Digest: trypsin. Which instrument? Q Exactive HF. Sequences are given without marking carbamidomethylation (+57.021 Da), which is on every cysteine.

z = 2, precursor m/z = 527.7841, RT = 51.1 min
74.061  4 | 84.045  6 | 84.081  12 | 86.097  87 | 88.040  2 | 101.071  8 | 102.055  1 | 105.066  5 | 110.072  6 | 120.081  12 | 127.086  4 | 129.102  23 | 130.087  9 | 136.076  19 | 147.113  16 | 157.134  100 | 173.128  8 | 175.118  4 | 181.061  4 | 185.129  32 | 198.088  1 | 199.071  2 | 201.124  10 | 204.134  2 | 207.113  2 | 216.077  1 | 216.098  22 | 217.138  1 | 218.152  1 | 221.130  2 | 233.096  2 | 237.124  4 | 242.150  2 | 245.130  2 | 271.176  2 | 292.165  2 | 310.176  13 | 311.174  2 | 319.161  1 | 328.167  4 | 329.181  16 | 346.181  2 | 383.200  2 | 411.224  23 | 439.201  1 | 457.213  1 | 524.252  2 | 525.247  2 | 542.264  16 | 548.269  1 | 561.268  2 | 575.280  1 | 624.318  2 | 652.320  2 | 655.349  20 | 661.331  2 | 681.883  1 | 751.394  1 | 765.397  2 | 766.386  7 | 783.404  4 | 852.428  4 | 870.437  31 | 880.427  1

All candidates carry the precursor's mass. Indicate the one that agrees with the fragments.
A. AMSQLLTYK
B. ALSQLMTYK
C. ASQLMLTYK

Answer: B (ALSQLMTYK). Count the b and y ions that match: 3 for A, 8 for B and 4 for C.

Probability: 99%
Identified fragments: [(147.113, "y(1)"), (310.176, "y(2)"), (411.224, "y(3)"), (542.264, "y(4)"), (655.349, "y(5)"), (783.404, "y(6)"), (870.437, "y(7)"), (185.129, "b(2)"), (129.102, "y(1)-H2O"), (130.087, "y(1)-NH3"), (292.165, "y(2)-H2O"), (524.252, "y(4)-H2O"), (765.397, "y(6)-H2O"), (766.386, "y(6)-NH3"), (852.428, "y(7)-H2O"), (157.134, "a(2)"), (173.128, "int(LS-CO)"), (198.088, "int(SQ-H2O)"), (201.124, "int(LS)"), (216.098, "int(SQ)"), (217.138, "int(LM-CO)"), (233.096, "int(MT)"), (242.150, "int(QL)"), (245.130, "int(LM)"), (311.174, "int(LSQ-H2O)"), (328.167, "int(LMT-H2O)"), (329.181, "int(LSQ)"), (346.181, "int(LMT)"), (74.061, "immonium T"), (84.045, "immonium Q-NH3"), (84.081, "immonium K-NH3"), (86.097, "immonium L/I"), (101.071, "immonium Q"), (136.076, "immonium Y")]